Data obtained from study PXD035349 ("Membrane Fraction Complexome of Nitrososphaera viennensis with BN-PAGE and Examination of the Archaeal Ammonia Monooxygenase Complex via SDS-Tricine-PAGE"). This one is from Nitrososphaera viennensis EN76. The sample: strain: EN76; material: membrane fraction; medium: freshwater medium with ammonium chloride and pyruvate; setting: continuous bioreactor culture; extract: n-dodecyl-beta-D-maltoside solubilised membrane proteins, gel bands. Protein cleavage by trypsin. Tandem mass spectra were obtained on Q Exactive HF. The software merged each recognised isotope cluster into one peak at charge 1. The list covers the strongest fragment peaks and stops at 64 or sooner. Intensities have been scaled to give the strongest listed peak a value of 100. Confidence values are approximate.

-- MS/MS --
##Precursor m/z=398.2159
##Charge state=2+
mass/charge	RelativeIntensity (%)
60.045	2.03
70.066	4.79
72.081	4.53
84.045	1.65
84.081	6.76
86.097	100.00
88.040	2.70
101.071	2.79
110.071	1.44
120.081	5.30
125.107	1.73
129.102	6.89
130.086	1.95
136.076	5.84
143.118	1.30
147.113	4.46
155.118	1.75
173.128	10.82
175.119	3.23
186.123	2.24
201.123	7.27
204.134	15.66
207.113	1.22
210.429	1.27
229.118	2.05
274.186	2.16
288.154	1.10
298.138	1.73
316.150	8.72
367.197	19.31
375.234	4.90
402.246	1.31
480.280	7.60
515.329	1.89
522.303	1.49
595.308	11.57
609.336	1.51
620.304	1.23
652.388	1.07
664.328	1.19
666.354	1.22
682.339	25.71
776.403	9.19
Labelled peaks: 147.113 y1, 204.134 y2, 367.197 y3, 480.280 y4, 595.308 y5, 682.339 y6, 201.123 b2, 316.150 b3, 129.102 y1-H2O, 130.086 y1-NH3, 186.123 y2-H2O, 664.328 y6-H2O, 298.138 b3-H2O, 173.128 a2, 288.154 a3, 229.118 DI internal, 60.045 imm. S, 84.081 imm. K-NH3, 86.097 imm. L/I, 88.040 imm. D, 136.076 imm. Y
Peptide: LSDIYGK
Conf.: confident
Modifications: none
Formula: C36H58N8O12
Error: -0.2 ppm
Backbone bonds with an ion: 6 of 6
Observed mass: 794.417 Da
Order taken from the database: none